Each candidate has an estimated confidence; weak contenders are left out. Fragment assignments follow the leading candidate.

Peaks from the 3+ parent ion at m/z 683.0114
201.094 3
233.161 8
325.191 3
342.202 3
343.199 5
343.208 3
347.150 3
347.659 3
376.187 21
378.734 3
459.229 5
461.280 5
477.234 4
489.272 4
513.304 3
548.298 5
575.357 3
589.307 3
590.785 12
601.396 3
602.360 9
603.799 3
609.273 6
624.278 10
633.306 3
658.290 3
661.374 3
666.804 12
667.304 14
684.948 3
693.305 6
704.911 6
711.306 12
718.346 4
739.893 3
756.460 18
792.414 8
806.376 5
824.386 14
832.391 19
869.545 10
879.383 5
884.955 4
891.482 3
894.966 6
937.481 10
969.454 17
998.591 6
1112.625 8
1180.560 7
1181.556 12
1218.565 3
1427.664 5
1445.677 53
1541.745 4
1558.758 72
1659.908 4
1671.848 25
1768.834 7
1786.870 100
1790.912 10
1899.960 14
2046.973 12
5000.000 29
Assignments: y5 589.307, y6 718.346, y7 832.391, y8 969.454, y11++ 666.804, y12 1445.677, y13 1558.758, y14 1671.848, y15 1786.870, y16 1899.960, b3 376.187, b4 489.272, b5 602.360, y3-H2O 343.208, y11-NH3++ 658.290, y12-H2O 1427.664, y13-NH3 1541.745, a2 233.161, a4 461.280, internal-LDI 342.202, internal-LDFT 477.234, y11++ M+1 667.304
Ranking:
1. FLDILLDFTHNENNSVR (99%)
Modifications: none; Molecular formula: C91H139N25O29; Calculated mass: 2046.0171 Da; Cleavages seen: 10 of 16; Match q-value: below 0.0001; Observed mass: 2046.012 Da; Order not shown by the fragments: D7-T9, N13-R17
Looks chimeric with: HSVDGQSLLNELTQLGLPK, 3+, precursor 683.70. Ions: b6 624.278, b7 711.306, y7 756.460, b8 824.386, y8 869.545, b9 937.481, y9 998.591, b11 1180.560

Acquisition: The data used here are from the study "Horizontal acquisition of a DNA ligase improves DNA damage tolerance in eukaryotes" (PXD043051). The sample derives from Adineta vaga. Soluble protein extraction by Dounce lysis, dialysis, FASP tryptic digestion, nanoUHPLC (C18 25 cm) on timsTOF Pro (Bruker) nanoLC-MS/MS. Conditions of this sample: material: whole animal soluble protein extract. For digestion, trypsin was used. Source instrument: timsTOF Pro.